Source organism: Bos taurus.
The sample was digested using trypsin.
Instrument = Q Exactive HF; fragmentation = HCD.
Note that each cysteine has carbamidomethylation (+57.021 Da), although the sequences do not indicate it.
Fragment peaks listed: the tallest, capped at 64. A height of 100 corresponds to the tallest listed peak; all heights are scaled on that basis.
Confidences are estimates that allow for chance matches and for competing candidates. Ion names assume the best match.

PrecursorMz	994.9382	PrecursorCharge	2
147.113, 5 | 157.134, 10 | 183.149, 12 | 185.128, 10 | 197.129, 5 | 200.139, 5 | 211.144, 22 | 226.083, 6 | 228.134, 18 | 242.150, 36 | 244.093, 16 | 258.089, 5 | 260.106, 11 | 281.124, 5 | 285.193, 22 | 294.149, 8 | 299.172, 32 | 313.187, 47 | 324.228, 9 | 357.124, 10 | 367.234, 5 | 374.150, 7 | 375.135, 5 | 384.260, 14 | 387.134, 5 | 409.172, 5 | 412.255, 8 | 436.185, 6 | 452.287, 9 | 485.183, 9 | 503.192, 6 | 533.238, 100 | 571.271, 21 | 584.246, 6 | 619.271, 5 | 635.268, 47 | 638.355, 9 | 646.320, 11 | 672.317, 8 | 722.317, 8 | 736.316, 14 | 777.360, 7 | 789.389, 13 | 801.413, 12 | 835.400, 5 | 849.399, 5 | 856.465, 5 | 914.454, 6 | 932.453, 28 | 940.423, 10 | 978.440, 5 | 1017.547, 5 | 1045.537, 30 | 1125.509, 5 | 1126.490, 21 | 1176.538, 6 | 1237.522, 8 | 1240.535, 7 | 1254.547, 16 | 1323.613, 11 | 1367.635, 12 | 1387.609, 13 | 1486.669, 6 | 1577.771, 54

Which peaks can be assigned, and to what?
147.11 (y1 +K), 294.15 (y2 +M[+15.9949]), 409.17 (y3 +D), 635.27 (y5 +PE), 736.32 (y6 +T), 849.40 (y7 +L), 978.44 (y8 +E), 1125.51 (y9 +F), 1240.54 (y10 +D), 1387.61 (y11 +F), 1486.67 (y12 +V), 244.09 (b2 +EN), 375.14 (b3 +M), 503.19 (b4 +Q), 571.27 (y5-CH4SO), 672.32 (y6-CH4SO), 1176.54 (y10-CH4SO), 1323.61 (y11-CH4SO), 226.08 (b2-H2O), 357.12 (b3-H2O), 485.18 (b4-H2O), 584.25 (b5-H2O)

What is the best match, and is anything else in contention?
ENMQVFDFELTPEDM[+15.9949]K
Confidence: high
Likely also present: AIGAVPLIQGEYMIPCEK/2 at m/z 995.02, with 185.13 (b2), 242.15 (b3), 313.19 (b4), 412.26 (b5), 436.19 (y3), 533.24 (y4), 646.32 (y5), 777.36 (y6), 940.42 (y7), 1126.49 (y9), 1254.55 (y10), 1367.64 (y11), 1577.77 (y13)